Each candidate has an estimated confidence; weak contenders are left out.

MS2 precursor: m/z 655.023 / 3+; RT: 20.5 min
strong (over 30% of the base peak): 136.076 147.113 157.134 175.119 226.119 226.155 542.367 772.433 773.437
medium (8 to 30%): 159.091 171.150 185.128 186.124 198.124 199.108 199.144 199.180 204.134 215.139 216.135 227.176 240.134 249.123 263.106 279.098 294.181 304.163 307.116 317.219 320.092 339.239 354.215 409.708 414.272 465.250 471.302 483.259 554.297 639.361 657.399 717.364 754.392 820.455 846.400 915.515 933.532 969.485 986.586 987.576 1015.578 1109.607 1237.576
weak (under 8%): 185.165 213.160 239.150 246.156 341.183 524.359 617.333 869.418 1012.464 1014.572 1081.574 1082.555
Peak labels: 147.113: y1 +K | 204.134: y2 +G | 317.219: y3 +I | 542.367: y5 +PK | 657.399: y6 +D | 820.455: y7 +Y | 933.532: y8 +L | 185.128: b2 +AI | 186.124: y2-H2O | 157.134: a2 | 339.239: int(PKI) | 341.183: int(DPK) | 354.215: int(PQK) | 483.259: int(PQKE) | 554.297: int(PQKEA) | 136.076: imm Y
Proposed peptide: AIPQKEAYELYDPKIGK (confidence 99%)
PTMs: none | Formula: C91H143N21O27 | Explained intensity: 39% | Protein: Alginate export domain-containing protein (NITMOv2_4425, A0A0K2GIM6) | Protein's organism: Nitrospira moscoviensis | Precursor neutral mass: 1962.047 Da

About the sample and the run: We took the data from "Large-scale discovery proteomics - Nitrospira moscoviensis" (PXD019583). The sample comes from Nitrospira moscoviensis. Conditions of this sample: strain: M-1; genome: NZ_CP011801.1; material: cells; medium: NOB mineral salts medium with nitrite; setting: membrane bioreactor, steady state; extract: membrane protein fraction (DDM solubilised). Proteins were digested with trypsin. Measurements were performed with Q Exactive as the instrument.